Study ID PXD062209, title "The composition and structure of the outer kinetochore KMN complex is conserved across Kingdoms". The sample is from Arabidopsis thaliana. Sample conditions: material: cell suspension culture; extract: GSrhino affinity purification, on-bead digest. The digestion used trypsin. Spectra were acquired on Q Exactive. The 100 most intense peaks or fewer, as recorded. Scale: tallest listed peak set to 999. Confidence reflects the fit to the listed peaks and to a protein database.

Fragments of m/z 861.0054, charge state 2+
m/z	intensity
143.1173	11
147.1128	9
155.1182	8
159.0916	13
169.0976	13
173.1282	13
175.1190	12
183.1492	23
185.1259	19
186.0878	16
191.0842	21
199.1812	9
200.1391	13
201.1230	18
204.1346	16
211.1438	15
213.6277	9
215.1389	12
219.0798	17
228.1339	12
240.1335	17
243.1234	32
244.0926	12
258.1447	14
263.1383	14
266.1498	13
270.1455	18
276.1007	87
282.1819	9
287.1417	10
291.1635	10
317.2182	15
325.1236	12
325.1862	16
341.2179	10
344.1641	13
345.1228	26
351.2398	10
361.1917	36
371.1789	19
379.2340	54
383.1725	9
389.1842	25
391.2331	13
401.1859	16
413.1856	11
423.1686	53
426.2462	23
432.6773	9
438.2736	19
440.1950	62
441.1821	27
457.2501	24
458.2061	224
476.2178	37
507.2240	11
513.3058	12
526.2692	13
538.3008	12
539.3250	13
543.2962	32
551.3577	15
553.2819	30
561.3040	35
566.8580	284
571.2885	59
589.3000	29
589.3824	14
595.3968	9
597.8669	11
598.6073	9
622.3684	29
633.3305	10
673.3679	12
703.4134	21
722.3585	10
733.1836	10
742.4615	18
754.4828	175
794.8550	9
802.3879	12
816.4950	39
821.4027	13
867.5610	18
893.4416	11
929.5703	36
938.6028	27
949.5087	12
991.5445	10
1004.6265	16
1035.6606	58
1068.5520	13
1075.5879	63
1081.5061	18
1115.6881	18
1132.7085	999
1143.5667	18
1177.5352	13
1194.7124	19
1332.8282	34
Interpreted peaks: y1+ (147.1128), int. PA (169.0976), int. LS-CO (173.1282), int. IP-CO (183.1492), a2+ (191.0842), int. IN-CO (200.1391), int. LS (201.1230), y2+ (204.1346), int. IP (211.1438), b2+ (219.0798), int. IN (228.1339), int. GLS-H2O (240.1335), int. GLS (258.1447), int. PPA (266.1498), b3+ (276.1007), int. PAI (282.1819), y3+ (317.2182), int. PIN (325.1862), int. INI (341.2179), a4+ (361.1917), b4-H2O+ (371.1789), int. IPPA (379.2340), b4+ (389.1842), int. IPIN (438.2736), b5-H2O+ (458.2061), b5+ (476.2178), int. PINIL (551.3577), a6+ (561.3040), y11++ (566.8580), b6-H2O+ (571.2885), b6+ (589.3000), y7+ (754.4828), y8+ (867.5610), y9+ (938.6028), b10-H2O+ (949.5087), y10+ (1035.6606), y11-NH3+ (1115.6881), y11+ (1132.7085), y13+ (1332.8282)
Match: SMGLSIPPAIPINILGK
Estimated probability: 0.99
Elemental formula: C79H137N19O21S
Share of listed intensity explained: 70%
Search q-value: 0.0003
Protein match: RNA helicase (AT9943_LOCUS18679, A0A7G2FC71)
Position in protein: 2096-2112
Observed mass: 1719.996 Da